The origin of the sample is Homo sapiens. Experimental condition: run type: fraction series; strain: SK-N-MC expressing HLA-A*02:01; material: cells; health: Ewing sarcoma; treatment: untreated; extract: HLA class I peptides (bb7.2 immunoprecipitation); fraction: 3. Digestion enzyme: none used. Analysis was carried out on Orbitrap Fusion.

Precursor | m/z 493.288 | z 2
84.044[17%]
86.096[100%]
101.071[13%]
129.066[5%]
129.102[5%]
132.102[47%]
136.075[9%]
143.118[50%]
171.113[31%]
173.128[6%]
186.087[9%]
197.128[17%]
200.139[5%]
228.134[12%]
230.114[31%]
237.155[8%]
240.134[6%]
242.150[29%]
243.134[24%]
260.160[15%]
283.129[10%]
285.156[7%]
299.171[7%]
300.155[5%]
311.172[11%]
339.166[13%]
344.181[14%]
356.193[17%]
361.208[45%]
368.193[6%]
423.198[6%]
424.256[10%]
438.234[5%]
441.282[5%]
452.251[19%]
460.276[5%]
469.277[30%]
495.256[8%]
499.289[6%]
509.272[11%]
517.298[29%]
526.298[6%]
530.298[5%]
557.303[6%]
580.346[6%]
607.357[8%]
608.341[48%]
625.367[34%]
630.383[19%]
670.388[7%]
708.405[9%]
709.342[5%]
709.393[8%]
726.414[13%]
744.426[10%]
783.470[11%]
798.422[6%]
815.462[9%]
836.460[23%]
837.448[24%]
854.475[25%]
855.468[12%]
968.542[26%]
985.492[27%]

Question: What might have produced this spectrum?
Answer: GLANLGVTQI (confidence 0.99)

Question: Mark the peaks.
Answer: 84.044 [Q-NH3 immonium], 86.096 [L/I immonium], 101.071 [Q immonium], 132.102 [y1], 143.118 [a2], 171.113 [b2], 186.087 [int. AN], 200.139 [int. NL-CO], 228.134 [int. NL], 230.114 [int. TQ], 242.150 [b3], 243.134 [y2-NH3], 260.160 [y2], 285.156 [int. NLG], 299.171 [int. LAN], 339.166 [b4-NH3], 344.181 [y3-NH3], 356.193 [b4], 361.208 [y3], 441.282 [a5], 452.251 [b5-NH3], 460.276 [y4], 469.277 [b5], 499.289 [y5-H2O], 509.272 [b6-NH3], 517.298 [y5], 526.298 [b6], 607.357 [b7-H2O], 608.341 [b7-NH3], 625.367 [b7], 630.383 [y6], 708.405 [b8-H2O], 709.393 [b8-NH3], 726.414 [b8], 744.426 [y7], 815.462 [y8], 836.460 [b9-H2O], 837.448 [b9-NH3], 854.475 [b9]